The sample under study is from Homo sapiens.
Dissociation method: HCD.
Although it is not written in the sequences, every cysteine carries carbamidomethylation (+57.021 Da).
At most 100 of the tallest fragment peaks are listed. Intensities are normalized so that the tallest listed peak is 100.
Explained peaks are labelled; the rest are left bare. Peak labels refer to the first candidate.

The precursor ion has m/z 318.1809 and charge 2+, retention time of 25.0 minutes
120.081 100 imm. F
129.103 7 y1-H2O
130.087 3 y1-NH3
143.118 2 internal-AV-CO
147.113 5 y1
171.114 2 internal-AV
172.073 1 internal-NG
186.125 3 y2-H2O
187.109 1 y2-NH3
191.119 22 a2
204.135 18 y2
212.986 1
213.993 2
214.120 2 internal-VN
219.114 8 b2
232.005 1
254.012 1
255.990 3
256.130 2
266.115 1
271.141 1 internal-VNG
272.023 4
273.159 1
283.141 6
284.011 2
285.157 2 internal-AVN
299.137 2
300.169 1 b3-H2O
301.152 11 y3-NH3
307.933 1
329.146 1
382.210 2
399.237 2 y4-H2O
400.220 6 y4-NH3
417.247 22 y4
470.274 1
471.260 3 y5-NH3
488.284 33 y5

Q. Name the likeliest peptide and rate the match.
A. FAVNGK (highly likely)

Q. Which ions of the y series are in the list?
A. y1, y2, y4 and y5.